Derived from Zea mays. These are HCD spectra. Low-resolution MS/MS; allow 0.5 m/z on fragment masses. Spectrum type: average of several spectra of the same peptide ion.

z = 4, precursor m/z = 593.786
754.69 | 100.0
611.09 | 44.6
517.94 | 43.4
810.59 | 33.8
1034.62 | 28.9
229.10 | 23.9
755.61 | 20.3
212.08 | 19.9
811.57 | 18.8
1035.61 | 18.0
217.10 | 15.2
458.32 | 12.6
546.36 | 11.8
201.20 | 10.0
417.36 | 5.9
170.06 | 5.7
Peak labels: a2 = 201.20, b2-NH3 = 212.08, b2 = 229.10, b4 = 417.36, y9(2+) = 517.94, y11(2+) = 611.09, y14(2+) = 754.69, y7 = 810.59, y7 isotope = 811.57, y9 = 1034.62
Likeliest peptide: NNTSYEGVSEASVSHLTVHGQR
Conf.: highly likely
PTMs: none; Molecular formula: C98H154N32O37; Theoretical neutral mass: 2371.1153 Da; Backbone bonds with an ion: 6 of 21; Order not fixed by the main ion series: T3-S4, Y5-V8, S9-A11, S12-V13, S14-H15, L16-R22